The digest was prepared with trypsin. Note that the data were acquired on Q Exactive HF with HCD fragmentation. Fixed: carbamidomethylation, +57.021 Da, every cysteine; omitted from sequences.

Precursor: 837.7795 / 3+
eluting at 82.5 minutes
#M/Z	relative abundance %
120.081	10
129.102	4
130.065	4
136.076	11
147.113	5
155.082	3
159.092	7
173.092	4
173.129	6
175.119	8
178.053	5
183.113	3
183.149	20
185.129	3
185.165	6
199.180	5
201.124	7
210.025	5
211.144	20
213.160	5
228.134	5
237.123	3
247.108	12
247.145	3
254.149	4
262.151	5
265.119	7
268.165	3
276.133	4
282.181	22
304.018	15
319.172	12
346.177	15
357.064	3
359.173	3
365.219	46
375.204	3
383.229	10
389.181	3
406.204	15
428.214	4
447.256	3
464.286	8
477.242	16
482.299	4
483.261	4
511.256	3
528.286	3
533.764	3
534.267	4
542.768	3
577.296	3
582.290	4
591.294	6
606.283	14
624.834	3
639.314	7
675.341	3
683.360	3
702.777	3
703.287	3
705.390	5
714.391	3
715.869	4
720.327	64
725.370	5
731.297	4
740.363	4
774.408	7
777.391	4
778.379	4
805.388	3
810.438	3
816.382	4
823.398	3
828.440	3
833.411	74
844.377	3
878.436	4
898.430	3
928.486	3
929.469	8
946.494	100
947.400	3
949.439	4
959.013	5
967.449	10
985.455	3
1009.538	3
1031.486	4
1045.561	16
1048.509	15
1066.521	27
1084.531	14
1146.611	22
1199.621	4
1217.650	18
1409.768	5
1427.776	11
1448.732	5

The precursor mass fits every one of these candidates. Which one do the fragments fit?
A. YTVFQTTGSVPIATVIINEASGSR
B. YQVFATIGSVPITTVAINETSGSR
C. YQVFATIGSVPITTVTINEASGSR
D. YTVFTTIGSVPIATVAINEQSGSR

It's A: YTVFQTTGSVPIATVIINEASGSR.

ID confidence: 0.99
Matched peaks:
imm F: 120.081
imm Y: 136.076
internal AT-H2O: 155.082
internal AT: 173.092
internal TV-CO: 173.129
y1: 175.119
internal TV-H2O: 183.113
internal PI-CO: 183.149
internal IA: 185.129
internal VI-CO: 185.165
internal TV: 201.124
internal PI: 211.144
internal VI: 213.160
internal IN: 228.134
a2: 237.123
b2-H2O: 247.108
internal VF: 247.145
y2: 262.151
b2: 265.119
internal FQ: 276.133
internal PIA: 282.181
y3: 319.172
b3-H2O: 346.177
internal VFQ: 375.204
internal PIAT: 383.229
y4-NH3: 389.181
y4: 406.204
internal INEA: 428.214
y5: 477.242
internal PIATV: 482.299
a4: 483.261
b4: 511.256
y6: 606.283
b5: 639.314
y14-H2O++: 705.390
y14++: 714.391
y7: 720.327
b6: 740.363
y8-NH3: 816.382
b7-H2O: 823.398
y8: 833.411
b8: 898.430
y9-H2O: 928.486
y9-NH3: 929.469
y9: 946.494
b9-H2O: 967.449
b9: 985.455
y10: 1045.561
b10-H2O: 1066.521
b10: 1084.531
y11: 1146.611
y12: 1217.650
y14-H2O: 1409.768
y14: 1427.776
b14-H2O: 1448.732